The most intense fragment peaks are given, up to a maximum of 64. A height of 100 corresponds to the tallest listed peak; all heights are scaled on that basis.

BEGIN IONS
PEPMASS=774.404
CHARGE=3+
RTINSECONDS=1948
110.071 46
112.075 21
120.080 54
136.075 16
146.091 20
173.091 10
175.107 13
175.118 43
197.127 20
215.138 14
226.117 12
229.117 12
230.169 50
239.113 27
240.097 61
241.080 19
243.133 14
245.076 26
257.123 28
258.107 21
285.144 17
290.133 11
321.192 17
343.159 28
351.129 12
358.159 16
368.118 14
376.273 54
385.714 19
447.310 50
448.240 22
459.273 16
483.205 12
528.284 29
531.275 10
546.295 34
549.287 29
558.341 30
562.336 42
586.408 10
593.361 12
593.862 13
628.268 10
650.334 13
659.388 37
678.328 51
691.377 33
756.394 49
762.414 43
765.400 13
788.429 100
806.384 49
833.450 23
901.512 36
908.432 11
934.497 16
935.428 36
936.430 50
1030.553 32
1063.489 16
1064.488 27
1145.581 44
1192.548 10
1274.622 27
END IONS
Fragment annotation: y1 = 376.27 | y2 = 447.31 | y3 = 562.34 | y4 = 691.38 | y5 = 762.41 | y6 = 833.45 | y7 = 934.50 | b2 = 459.27 | b3 = 558.34 | b4 = 659.39 | b5 = 788.43 | b6 = 901.51 | b7 = 1030.55 | b8 = 1145.58 | b9 = 1274.62 | int LED = 358.16 | whole tag = 230.17
Best candidate: [TMT6plex]-TQVTELEDELTAAEDAK[TMT6plex]
Chance of being right: 99%
Close rivals: -
Chemical formula: C93[13C]8H167N21[15N]2O38; Monoisotopic mass: 2320.2051 Da; Share of listed intensity explained: 37%; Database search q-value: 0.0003; Neutral mass: 2320.190 Da

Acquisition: The enzyme used for digestion was trypsin. Fragmentation = HCD.